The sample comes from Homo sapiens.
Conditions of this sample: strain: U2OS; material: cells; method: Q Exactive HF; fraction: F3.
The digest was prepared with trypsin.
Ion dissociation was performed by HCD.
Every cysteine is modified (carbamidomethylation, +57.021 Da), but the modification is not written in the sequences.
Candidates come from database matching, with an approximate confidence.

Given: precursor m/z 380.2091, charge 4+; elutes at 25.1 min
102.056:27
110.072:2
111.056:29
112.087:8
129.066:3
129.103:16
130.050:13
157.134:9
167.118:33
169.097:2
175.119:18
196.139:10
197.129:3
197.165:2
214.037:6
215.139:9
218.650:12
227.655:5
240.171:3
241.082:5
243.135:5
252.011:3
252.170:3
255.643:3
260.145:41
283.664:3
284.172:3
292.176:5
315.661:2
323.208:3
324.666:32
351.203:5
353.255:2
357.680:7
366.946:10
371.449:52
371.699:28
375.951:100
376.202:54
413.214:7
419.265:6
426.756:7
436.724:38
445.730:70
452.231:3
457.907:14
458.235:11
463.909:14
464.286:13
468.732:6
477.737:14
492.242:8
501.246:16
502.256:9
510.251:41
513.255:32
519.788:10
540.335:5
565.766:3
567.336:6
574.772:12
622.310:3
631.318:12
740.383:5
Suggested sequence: KKLEEELEGMRR 99%
Modifications: none
Molecular formula: C63H112N20O21S
Calculated mass: 1516.8032 Da
Bonds covered: 8 of 11
Source protein: Desmoplakin (DSP, P15924)
Neutral mass: 1516.807 Da
Fragment annotation: 102.056 [Imm-E] | 112.087 [Imm-R-NH3] | 129.103 [b2++] | 175.119 [y1] | 215.139 [int. LE-CO] | 240.171 [b2-NH3] | 243.135 [int. LE] | 260.145 [y4++] | 315.661 [y5-H2O++] | 324.666 [y5++] | 353.255 [b3-NH3] | 375.951 [parent-NH3++++] | 376.202 [parent-NH3++++ isotope] | 436.724 [y7-H2O++] | 445.730 [y7++] | 463.909 [y11+++] | 501.246 [y8-H2O++] | 502.256 [y4-NH3] | 510.251 [y8++] | 565.766 [y9-H2O++] | 574.772 [y9++] | 622.310 [y10-H2O++] | 631.318 [y10++] | 740.383 [b6-NH3]